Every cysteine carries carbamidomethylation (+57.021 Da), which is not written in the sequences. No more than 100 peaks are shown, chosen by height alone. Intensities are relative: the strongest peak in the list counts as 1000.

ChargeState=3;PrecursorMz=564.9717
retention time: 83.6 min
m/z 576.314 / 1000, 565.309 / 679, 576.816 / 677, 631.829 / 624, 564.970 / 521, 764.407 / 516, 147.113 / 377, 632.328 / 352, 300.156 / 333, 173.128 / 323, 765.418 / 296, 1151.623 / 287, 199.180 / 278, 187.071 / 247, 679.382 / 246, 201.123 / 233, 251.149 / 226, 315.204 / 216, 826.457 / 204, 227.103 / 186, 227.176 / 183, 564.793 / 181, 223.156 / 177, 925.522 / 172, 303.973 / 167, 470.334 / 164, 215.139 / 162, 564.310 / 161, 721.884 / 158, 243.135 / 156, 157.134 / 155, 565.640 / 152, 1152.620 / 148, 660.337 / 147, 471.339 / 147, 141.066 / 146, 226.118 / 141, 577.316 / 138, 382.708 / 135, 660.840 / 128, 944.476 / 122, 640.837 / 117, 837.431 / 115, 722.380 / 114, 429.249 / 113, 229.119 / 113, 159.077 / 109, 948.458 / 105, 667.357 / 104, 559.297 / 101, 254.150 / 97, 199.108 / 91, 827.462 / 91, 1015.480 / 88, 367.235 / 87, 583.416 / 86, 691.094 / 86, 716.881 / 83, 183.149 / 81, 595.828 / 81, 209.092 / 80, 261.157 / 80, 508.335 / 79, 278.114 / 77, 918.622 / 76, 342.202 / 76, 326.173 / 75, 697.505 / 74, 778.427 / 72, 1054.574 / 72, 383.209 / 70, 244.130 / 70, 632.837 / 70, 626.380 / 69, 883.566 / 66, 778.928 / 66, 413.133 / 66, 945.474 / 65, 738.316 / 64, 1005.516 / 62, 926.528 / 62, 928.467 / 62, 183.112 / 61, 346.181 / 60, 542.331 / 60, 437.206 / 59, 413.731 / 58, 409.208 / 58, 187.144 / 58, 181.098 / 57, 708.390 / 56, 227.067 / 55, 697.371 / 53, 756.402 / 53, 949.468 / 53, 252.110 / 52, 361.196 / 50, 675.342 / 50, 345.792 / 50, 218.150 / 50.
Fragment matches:
y10(2+) 576.314
parent(3+)+i 565.309
y10(2+)+i 576.816
y11-18(2+) 631.829
parent(3+) 564.970
y1 147.113
y11-18(2+)+i 632.328
b3 300.156
y10 1151.623
b2 187.071
y6 679.382
y2-17 201.123
y3 315.204
y7 826.457
y8 925.522
parent(3+)+2i 565.640
y10+i 1152.620
y10(2+)+2i 577.316
y11(2+) 640.837
y4 429.249
a2 159.077
parent-17(3+) 559.297
y7+i 827.462
internal-DLL 342.202
internal-PEV 326.173
y9 1054.574
y8+i 926.528
y5 542.331
y7(2+) 413.731
y12(2+) 697.371
y2 218.150
Candidates:
#1 ADLLEPEVFHLNPAK	very high
Matched intensity: 49% | Bond coverage: 13 of 14 | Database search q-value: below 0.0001 | Species: Bos taurus

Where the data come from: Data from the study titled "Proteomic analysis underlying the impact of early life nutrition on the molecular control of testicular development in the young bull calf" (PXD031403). The biological source of the sample is Bos taurus. Sample details: material: testes parenchyma. Proteins were digested with trypsin. Spectra were recorded on Q Exactive using HCD fragmentation.